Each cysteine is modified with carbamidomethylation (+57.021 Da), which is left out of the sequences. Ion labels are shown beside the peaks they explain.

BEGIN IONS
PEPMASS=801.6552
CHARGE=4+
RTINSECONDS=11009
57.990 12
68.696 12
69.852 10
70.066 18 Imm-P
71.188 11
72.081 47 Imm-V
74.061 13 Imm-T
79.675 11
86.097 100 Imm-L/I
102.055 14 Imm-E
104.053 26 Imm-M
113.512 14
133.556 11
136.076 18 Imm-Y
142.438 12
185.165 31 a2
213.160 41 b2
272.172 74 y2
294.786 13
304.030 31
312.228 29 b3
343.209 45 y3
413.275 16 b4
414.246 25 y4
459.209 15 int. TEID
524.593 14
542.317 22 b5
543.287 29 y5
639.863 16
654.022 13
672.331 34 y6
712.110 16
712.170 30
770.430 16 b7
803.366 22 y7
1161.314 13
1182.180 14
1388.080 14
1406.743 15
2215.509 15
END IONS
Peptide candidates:
1. VIVTEIDPINALQAAMAGYEVTTMEEAAPR | 0.90
Mods: none | Theoretical neutral mass: 3202.5890 Da | Backbone bonds with an ion: 11 of 29 | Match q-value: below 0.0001 | Source protein: Adenosylhomocysteinase (CNAG_00886, J9VRJ9) | Species: Cryptococcus neoformans | Precursor neutral mass: 3202.592 Da | Order not fixed by the main ion series: V1-I2, I6-D7, P8-T23, P29-R30

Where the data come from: The sample derives from Cryptococcus neoformans VNI. Sample conditions: strain: clinical isolate 2807 (VNI); material: cytoplasmic protein extract of yeast cells; medium: minimal medium. Digest: trypsin. The experiment used Q Exactive HF as its mass spectrometer.